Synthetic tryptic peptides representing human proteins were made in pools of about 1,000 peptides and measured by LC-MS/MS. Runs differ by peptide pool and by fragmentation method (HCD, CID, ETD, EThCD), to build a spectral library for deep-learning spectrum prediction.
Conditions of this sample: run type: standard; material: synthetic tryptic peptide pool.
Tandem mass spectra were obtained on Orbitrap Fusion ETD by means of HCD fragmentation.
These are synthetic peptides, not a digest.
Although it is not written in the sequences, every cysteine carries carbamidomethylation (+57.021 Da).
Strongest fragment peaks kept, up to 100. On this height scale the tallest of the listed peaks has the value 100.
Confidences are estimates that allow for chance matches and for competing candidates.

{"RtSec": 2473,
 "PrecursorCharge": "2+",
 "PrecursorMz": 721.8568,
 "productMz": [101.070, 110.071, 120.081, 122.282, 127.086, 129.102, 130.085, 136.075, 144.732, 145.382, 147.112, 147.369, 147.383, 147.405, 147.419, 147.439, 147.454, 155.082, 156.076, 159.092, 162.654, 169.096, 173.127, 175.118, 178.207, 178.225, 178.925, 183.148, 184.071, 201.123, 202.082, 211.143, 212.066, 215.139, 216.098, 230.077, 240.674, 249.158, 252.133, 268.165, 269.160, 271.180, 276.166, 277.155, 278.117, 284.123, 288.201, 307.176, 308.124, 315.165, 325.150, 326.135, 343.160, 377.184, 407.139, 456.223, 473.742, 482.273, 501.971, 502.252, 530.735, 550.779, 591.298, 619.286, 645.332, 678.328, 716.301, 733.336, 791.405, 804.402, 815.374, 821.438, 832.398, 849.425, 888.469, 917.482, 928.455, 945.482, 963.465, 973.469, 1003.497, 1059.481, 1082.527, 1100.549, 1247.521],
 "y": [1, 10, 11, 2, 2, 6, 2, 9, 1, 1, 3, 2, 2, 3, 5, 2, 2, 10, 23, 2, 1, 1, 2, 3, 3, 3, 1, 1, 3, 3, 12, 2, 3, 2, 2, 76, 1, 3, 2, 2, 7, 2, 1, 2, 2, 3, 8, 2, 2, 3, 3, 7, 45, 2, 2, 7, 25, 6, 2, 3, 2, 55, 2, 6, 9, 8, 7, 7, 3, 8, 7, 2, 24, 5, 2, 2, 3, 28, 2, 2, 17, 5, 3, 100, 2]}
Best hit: NDIPGPGFYNVIH, 99%
Molecular formula: C67H95N17O19 | Calculated monoisotopic mass: 1441.6990 Da | Explained intensity: 74%
Fragment matches: 1100.549 -> y10 | 230.077 -> b2 | 550.779 -> y10²⁺ | 343.160 -> b3 | 473.742 -> y8²⁺ | 832.398 -> y7-NH3 | 156.076 -> y1 | 1003.497 -> y9 | 202.082 -> a2 | 120.081 -> immonium F | 110.071 -> immonium H | 155.082 -> int. PG | 645.332 -> y5 | 136.075 -> immonium Y | 678.328 -> int. PGFYNV | 326.135 -> b3-NH3 | 456.223 -> int. PGPGF | 269.160 -> y2 | 619.286 -> int. PGPGFY | 482.273 -> y4 | 849.425 -> y7 | 325.150 -> b3-H2O | 212.066 -> b2-H2O | 502.252 -> y9²⁺ | 315.165 -> a3 | 211.143 -> int. IP | 377.184 -> int. YNV | 127.086 -> int. PG-CO | 278.117 -> int. YN | 268.165 -> int. IPG | 252.133 -> int. PGP | 183.148 -> int. IP-CO